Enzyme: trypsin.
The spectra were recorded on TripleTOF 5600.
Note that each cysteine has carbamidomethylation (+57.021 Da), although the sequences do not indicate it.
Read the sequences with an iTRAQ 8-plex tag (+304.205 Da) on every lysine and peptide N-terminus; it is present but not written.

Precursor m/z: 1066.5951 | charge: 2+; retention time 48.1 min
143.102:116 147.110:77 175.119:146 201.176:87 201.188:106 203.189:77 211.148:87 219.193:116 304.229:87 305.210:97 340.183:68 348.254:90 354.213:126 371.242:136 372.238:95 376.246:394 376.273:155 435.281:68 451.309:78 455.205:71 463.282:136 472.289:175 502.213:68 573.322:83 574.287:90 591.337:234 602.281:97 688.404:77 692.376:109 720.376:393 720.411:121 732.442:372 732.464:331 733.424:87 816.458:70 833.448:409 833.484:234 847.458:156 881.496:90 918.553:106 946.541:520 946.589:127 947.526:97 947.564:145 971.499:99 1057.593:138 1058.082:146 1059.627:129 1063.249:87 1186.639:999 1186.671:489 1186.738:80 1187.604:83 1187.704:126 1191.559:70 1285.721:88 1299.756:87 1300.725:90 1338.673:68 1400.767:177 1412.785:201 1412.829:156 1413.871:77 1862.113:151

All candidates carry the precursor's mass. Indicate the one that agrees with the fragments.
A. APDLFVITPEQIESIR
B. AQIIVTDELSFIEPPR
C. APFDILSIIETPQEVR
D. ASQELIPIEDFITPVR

D
Matched b and y ions per candidate: 4 for A, 2 for B, 3 for C and 15 for D.

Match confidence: confident
Annotation: [(175.12, "y1"), (371.24, "y3"), (472.29, "y4"), (732.44, "y6"), (847.46, "y7"), (1186.64, "y10"), (1299.76, "y11"), (1412.83, "y12"), (376.25, "b1"), (463.28, "b2"), (591.34, "b3"), (720.38, "b4"), (946.54, "b6"), (1285.72, "b9"), (1400.77, "b10"), (354.21, "y3-NH3"), (573.32, "b3-H2O"), (348.25, "a1"), (435.28, "a2"), (918.55, "a6"), (1057.59, "precursor-H2O++"), (1058.08, "precursor-NH3++"), (602.28, "internal PIEDF"), (305.21, "cleaved tag")]